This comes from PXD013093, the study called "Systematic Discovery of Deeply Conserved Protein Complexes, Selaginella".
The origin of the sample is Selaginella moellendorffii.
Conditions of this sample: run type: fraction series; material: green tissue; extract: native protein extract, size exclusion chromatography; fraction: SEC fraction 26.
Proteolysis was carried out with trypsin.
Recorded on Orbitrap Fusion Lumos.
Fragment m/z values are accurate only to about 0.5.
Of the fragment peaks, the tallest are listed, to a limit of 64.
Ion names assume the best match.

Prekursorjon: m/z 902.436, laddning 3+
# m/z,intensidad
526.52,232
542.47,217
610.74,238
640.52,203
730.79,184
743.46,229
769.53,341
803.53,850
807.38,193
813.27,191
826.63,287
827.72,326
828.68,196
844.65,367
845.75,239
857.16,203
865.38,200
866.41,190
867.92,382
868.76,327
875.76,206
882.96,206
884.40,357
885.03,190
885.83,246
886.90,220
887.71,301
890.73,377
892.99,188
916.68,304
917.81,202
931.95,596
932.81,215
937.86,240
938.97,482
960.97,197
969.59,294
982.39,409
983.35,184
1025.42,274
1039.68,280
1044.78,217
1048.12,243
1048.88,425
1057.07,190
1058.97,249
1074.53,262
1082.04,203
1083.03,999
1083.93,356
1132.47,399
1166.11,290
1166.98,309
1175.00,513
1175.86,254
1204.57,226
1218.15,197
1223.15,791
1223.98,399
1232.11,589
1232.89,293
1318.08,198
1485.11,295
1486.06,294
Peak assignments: 1175.00 is b21++; 982.39 is y17++; 1132.47 is y20++; 844.65 is b8; 769.53 is y7; 916.68 is y8; 845.75 is b8 M+1; 526.52 is y5; 743.46 is b7; 542.47 is b5; 1044.78 is y9; 882.96 is y15++; 640.52 is y6; 917.81 is y8 M+1; 1318.08 is y23++
Plausible peptides:
1. AEEIVSNTPNAYMLQQFENPANPK - 0.90
Modified residues: none
Chemical formula: C118H181N31O40S
Share of listed intensity explained: 22%
Cleavages seen: 12 of 23
From protein: Cysteine synthase (SELMODRAFT_234035, D8SH18)
Taxon: Selaginella moellendorffii
Precursor neutral mass: 2704.286 Da
Order taken from the database: E2-I4, S6-N7, N10-Q15, P20-A21, N22-K24